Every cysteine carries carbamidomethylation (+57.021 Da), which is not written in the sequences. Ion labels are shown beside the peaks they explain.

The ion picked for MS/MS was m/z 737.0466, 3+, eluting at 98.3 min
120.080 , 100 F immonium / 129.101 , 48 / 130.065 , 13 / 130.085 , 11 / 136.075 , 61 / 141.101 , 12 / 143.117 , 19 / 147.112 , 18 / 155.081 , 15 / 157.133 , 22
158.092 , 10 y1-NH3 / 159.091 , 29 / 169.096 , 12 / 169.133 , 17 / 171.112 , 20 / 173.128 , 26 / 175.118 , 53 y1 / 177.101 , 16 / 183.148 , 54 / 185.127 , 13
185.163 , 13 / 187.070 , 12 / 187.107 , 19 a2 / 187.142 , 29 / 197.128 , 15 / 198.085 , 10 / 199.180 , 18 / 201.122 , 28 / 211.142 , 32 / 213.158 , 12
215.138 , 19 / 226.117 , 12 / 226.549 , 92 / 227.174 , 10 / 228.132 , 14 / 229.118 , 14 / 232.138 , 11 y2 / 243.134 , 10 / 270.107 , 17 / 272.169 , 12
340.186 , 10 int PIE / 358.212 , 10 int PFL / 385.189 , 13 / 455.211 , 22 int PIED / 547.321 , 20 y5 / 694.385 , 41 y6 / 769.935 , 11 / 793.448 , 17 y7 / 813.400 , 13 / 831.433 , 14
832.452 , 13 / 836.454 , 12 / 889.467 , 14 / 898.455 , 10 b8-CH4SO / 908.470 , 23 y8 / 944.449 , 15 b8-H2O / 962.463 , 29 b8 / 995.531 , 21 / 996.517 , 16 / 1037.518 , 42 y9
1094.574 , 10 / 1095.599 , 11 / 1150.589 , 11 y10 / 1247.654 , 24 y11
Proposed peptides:
1) DVDKPFLM(ox)PIEDVFTITGR (90%)
2) DVDKP(ox)FLMPIEDVFTITGR (10%)
Mods: oxidation on M8
Theoretical neutral mass: 2208.1137 Da
Share of listed intensity explained: 34%
Cleavages seen: 9 of 18
Precursor neutral mass: 2208.118 Da
Order not shown by the fragments: D1-M8, T15-T17

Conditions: Proteins recovered from the wall material of a royal tomb were analysed by metaproteomics, without prior assumptions, to identify proteins and their taxonomic origins and so reconstruct the materials used in consecration rituals. One wall sample was prepared with short or long SDS-PAGE migration, with or without cysteine-modifying reagents. Experimental condition: material: tomb wall material. The digestion used trypsin. Data acquired on Orbitrap Exploris 480.